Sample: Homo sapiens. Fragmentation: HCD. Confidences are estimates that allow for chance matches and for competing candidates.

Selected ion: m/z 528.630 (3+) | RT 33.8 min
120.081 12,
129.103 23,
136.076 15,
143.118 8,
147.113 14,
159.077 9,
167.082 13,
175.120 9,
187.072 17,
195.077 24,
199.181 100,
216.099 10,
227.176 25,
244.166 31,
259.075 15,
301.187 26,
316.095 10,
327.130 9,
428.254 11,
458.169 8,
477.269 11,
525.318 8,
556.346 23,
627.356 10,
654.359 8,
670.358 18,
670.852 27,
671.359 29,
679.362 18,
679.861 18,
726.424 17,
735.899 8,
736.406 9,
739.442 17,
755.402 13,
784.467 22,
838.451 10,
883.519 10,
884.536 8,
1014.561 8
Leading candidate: IIQNTMVLDKPSPK (0.90)
Modified residues: none
Elemental formula: C70H122N18O21S
Protein's organism: Homo sapiens
Observed mass: 1582.868 Da
Fragment annotation: 129.103 = y1-H2O | 147.113 = y1 | 199.181 = a2 | 216.099 = int NT | 227.176 = b2 | 244.166 = y2 | 428.254 = y4 | 556.346 = y5 | 627.356 = b11(2+) | 670.358 = y12-H2O(2+) | 670.852 = y12-NH3(2+) | 671.359 = y6 | 679.362 = y12(2+) | 679.861 = y12(2+) iso1 | 735.899 = y13(2+) | 736.406 = y13(2+) iso1 | 784.467 = y7 | 883.519 = y8 | 1014.561 = y9